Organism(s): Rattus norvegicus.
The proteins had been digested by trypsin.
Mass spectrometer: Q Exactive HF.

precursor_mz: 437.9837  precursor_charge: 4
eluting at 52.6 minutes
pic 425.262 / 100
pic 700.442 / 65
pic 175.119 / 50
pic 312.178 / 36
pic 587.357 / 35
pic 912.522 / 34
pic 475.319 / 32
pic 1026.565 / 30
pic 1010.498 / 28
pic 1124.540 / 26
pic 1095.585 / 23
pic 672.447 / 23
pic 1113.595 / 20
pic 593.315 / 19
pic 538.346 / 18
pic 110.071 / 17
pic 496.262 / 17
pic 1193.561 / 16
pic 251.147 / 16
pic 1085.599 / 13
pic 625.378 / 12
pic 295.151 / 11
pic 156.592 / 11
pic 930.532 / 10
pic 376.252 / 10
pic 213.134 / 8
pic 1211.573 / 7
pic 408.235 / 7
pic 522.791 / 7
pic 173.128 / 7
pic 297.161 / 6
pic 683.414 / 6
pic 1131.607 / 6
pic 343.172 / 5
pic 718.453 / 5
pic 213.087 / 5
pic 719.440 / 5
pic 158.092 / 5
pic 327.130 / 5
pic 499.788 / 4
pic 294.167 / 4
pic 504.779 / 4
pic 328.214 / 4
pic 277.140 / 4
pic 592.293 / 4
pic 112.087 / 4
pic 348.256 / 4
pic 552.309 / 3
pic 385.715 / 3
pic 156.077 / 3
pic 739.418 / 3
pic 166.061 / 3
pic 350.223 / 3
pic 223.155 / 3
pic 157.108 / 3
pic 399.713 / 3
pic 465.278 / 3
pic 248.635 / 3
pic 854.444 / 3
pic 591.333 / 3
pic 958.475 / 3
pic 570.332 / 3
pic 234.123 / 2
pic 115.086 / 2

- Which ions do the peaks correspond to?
  - imm. H, 110.071
- imm. R-NH3, 112.087
- y2 2+, 156.592
- y1-H2O, 157.108
- y1-NH3, 158.092
- y1, 175.119
- internal-PD, 213.087
- y3 2+, 213.134
- y2-H2O, 294.167
- y2-NH3, 295.151
- y2, 312.178
- internal-PDN, 327.130
- b3 2+, 343.172
- b4 2+, 399.713
- y3-NH3, 408.235
- y3, 425.262
- y4, 538.346
- b3-H3PO4, 587.357
- y5, 625.378
- b4-H3PO4, 700.442
- y6, 739.418
- y7, 854.444
- b6-H3PO4, 912.522
- b6, 1010.498
- b7-H3PO4, 1026.565
- b8-H3PO4, 1113.595
- b7, 1124.540
- b8-H2O, 1193.561
- b8, 1211.573

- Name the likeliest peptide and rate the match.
  * (+304.21)-RGS(+79.97)LPDNSILHR	high, 99%

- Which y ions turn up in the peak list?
  y1, y2, y3, y4, y5, y6 and y7.

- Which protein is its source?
  Sorbin and SH3 domain-containing protein 2 (Sorbs2, O35413), residues 842 to 853.